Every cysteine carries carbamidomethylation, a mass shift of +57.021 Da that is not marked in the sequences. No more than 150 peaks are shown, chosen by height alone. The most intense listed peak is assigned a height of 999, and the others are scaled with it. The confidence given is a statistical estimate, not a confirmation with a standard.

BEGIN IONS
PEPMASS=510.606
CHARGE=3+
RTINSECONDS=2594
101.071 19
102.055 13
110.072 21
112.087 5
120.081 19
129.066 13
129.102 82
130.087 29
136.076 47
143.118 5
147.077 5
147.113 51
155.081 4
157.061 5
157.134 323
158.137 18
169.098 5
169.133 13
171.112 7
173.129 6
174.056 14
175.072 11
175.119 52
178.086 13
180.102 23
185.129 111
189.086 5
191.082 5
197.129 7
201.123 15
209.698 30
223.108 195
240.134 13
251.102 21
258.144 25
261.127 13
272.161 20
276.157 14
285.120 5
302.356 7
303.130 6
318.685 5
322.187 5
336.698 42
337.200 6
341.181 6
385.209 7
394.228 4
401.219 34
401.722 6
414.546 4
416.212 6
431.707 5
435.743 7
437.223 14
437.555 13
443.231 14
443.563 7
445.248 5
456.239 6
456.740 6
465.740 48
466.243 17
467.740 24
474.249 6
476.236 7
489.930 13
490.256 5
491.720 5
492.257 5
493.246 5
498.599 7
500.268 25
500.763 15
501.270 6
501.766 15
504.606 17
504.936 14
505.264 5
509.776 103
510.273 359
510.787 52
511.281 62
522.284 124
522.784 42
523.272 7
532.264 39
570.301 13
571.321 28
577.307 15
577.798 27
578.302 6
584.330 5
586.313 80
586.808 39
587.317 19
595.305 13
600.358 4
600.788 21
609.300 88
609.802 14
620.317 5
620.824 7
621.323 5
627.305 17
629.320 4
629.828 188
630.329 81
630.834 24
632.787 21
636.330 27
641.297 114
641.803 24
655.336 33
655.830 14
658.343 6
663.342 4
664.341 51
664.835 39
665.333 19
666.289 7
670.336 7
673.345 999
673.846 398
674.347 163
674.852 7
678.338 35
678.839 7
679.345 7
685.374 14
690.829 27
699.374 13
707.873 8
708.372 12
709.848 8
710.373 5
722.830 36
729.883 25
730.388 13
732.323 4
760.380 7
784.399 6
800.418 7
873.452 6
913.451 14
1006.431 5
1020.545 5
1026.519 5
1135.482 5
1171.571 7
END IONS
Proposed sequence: ALSSQLEEARAAQR
Reliability: high
Alternatives: none close
Molecular formula: C62H108N22O23; Monoisotopic mass: 1528.7958 Da; Intensity explained: 57%; Species: Homo sapiens
Fragment assignments: 175.119 [y1] | 445.248 [y4] | 336.698 [y6(2+)] | 401.219 [y7(2+)] | 465.740 [y8(2+)] | 522.284 [y9(2+)] | 586.313 [y10(2+)] | 629.828 [y11(2+)] | 673.345 [y12(2+)] | 729.883 [y13(2+)] | 185.129 [b2] | 272.161 [b3] | 584.330 [y5-NH3] | 784.399 [y7-NH3] | 913.451 [y8-NH3] | 456.740 [y8-H2O(2+)] | 577.307 [y10-H2O(2+)] | 577.798 [y10-NH3(2+)] | 620.824 [y11-H2O(2+)] | 664.341 [y12-H2O(2+)] | 341.181 [b4-H2O] | 157.134 [a2] | 504.606 [precursor-H2O(3+)] | 147.077 [int(SS-CO)] | 157.061 [int(SS-H2O)] | 173.129 [int(LS-CO)] | 175.072 [int(SS)] | 201.123 [int(LS)] | 285.120 [int(SSQ-H2O)] | 303.130 [int(SSQ)] | 416.212 [int(LSSQ)] | 101.071 [immonium Q] | 102.055 [immonium E] | 112.087 [immonium R-NH3] | 158.137 [a2 13C] | 337.200 [y6(2+) 13C] | 401.722 [y7(2+) 13C] | 466.243 [y8(2+) 13C] | 504.936 [precursor-H2O(3+) 13C] | 522.784 [y9(2+) 13C] | 578.302 [y10-NH3(2+) 13C] | 621.323 [y11-H2O(2+) 13C] | 630.329 [y11(2+) 13C] | 630.834 [y11(2+) 13C2] | 673.846 [y12(2+) 13C] | 674.347 [y12(2+) 13C2] | 674.852 [y12(2+) 13C3] | 730.388 [y13(2+) 13C]

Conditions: The sample was sourced from Homo sapiens. Sample conditions: material: cultured breast cancer cells. Digested with trypsin. Precursors were fragmented using HCD.